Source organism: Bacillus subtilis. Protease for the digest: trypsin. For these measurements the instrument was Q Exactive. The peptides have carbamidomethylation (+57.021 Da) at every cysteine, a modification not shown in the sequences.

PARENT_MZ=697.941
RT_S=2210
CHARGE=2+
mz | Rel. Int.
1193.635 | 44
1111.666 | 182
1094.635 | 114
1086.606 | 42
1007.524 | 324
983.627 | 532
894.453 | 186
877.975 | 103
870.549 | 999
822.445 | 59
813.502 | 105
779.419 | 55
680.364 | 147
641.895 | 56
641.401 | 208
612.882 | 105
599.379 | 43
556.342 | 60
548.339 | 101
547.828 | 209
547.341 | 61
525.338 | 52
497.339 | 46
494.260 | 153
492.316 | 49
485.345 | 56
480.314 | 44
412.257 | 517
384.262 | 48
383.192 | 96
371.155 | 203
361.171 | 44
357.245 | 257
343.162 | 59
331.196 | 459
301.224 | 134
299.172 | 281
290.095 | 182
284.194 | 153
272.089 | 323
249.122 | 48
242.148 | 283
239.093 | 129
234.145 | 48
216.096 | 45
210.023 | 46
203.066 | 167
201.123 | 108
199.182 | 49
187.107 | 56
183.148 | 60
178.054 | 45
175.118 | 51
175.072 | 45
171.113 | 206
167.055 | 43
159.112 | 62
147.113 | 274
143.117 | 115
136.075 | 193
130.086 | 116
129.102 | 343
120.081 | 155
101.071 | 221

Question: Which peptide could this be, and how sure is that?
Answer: IGLQIGTLNKPIK, very strong

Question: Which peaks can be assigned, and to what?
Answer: 147.11 y1, 357.25 y3, 485.35 y4, 599.38 y5, 870.55 y8, 983.63 y9, 492.32 y9^2, 1111.67 y10, 556.34 y10^2, 612.88 y11^2, 641.40 y12^2, 171.11 b2, 284.19 b3, 412.26 b4, 525.34 b5, 129.10 y1-H2O, 130.09 y1-NH3, 547.34 y10-H2O^2, 547.83 y10-NH3^2, 143.12 a2, 384.26 a4, 242.15 LQ internal, 299.17 GLQ internal, 101.07 imm. Q

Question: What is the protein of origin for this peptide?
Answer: GTP cyclohydrolase 1 type 2 homolog (yqfO, P54472), residues 29 to 41.

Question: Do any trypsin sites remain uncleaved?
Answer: No site was missed.

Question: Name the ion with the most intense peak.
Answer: The ion at m/z 870.549 is y8, corresponding to the last 8 residues (GTLNKPIK), charge 1+.

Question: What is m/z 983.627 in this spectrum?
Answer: At m/z 983.627: y9, corresponding to the last 9 residues (IGTLNKPIK), charge 1+.